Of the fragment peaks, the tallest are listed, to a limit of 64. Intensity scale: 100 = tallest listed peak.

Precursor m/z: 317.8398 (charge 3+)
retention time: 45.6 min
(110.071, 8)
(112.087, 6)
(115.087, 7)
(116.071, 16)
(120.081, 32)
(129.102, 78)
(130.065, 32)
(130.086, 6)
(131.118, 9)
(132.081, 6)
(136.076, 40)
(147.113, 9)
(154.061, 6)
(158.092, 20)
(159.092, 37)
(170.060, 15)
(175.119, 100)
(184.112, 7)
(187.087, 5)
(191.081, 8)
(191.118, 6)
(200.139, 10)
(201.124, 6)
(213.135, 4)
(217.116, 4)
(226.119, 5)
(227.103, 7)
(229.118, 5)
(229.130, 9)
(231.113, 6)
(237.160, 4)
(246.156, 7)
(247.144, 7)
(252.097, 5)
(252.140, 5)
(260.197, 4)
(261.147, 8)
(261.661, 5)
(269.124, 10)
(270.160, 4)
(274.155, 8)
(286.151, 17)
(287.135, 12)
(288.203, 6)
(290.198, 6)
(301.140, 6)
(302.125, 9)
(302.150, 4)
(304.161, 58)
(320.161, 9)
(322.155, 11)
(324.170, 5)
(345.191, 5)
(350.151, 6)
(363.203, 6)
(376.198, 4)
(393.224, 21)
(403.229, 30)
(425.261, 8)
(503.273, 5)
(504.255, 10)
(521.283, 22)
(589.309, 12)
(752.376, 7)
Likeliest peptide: AKYWVER
Chance of being right: 0.99
Chemical formula: C45H66N12O11 | Calculated monoisotopic mass: 950.4974 Da | Error: +0.2 ppm | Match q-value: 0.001 | Protein: E3 SUMO-protein ligase RanBP2 (Ranbp2, Q9ERU9) | Protein positions: 114-120 | Protein's organism: Mus musculus | Neutral mass: 950.498 Da | Stretches of unproven order: A1-K2
Fragment assignments: 112.09 imm. R-NH3, 136.08 imm. Y, 158.09 y1-NH3, 159.09 imm. W, 175.12 y1, 200.14 b2, 201.12 int. VE-CO, 229.12 int. VE, 286.15 y2-H2O, 287.14 y2-NH3, 304.16 y2, 322.16 int. YW-CO, 345.19 b3-H2O, 350.15 int. YW, 363.20 b3, 403.23 y3, 589.31 y4, 752.38 y5

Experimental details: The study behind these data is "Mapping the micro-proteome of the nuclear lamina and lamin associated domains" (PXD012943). The sample was obtained from Mus musculus. Nuclei isolated, lysed in urea, trypsin digested, biotinylated peptides enriched with anti-biotin antibody (BioSITe), C18 desalted; nanoLC-MS/MS on Orbitrap Fusion Lumos, 95 min gradient, HCD. Protein cleavage by trypsin. Note that fragmentation was by HCD.